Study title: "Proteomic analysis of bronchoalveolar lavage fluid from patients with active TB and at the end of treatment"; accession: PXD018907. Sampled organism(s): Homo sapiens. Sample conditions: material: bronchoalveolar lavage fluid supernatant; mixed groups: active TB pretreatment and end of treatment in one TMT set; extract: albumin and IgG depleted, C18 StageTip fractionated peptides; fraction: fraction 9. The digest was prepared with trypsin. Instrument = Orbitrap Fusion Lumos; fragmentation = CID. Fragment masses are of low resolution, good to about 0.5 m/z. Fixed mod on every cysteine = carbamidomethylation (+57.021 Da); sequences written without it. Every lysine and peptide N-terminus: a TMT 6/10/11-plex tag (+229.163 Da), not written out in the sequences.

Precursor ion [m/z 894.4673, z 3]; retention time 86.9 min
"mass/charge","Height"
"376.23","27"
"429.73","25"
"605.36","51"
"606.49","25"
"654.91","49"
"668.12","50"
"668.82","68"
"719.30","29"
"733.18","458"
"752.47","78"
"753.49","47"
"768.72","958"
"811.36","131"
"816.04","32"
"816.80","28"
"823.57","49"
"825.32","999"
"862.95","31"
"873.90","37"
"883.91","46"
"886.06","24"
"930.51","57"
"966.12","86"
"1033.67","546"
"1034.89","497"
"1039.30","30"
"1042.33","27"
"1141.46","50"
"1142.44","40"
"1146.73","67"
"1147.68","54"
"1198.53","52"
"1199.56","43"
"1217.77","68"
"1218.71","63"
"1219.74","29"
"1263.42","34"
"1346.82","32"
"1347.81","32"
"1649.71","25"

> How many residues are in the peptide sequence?
20 residues.

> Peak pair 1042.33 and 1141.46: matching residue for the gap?
The peaks are 99.13 apart, matching valine (V) with residue mass 99.07.

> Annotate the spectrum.
825.32 b(13)^2; 768.72 b(12)^2; 1033.67 y(7); 733.18 b(11)^2; 811.36 y(13)-H2O^2; 966.12 y(15)^2; 752.47 y(4); 1217.77 y(9); 1146.73 y(8); 1218.71 y(9) isotope; 1147.68 y(8) isotope; 1198.53 b(9); 605.36 y(3); 1141.46 b(8); 823.57 y(5); 753.49 y(4) isotope; 1199.56 b(9) isotope; 1142.44 b(8) isotope; 873.90 b(14)^2; 1347.81 y(10) isotope; 1346.82 y(10); 816.04 b(13)-H2O^2; 1039.30 b(17)^2; 1042.33 b(7); 606.49 y(3) isotope; 886.06 y(14)^2

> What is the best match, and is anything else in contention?
GETFSCMVGHEALPLAFTQK
Posterior probability: 0.99
Competing matches: -

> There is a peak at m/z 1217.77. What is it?
m/z 1217.77 represents y(9), namely the last 9 residues (ALPLAFTQK), charge 1+.

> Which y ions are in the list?
y3, y4, y5, y7, y8, y9, y10, y14 and y15.